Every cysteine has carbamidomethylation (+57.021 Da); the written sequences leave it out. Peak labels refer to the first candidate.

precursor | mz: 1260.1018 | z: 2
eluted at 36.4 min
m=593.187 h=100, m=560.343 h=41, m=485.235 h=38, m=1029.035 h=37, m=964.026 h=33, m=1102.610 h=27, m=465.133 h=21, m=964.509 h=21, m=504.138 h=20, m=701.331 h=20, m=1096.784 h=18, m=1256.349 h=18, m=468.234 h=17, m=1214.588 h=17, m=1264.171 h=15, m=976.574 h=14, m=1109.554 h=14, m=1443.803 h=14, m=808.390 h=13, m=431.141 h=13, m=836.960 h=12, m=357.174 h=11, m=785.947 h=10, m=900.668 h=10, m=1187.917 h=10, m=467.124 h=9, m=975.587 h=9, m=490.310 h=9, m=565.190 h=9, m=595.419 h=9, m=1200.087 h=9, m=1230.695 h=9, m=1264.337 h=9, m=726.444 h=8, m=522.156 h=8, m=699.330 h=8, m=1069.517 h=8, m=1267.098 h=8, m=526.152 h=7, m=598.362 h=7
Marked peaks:
mz,ion
560.343,y5
1102.610,y10
964.026,y19^2+
465.133,b3
522.156,b4
593.187,b5
726.444,y7-H2O
504.138,b4-H2O
485.235,int PSATQ
Assignment: [Acetyl]-MMCGAPSATQPATAETQAIADKVK
Estimated probability: 0.60
Other contenders: none close
Precursor neutral mass: 2518.189 Da

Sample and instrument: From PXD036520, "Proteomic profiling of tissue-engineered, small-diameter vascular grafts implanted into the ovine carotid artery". Species sampled: Ovis aries. The protein sample was treated with trypsin for digestion. Instrument for these spectra: timsTOF Pro.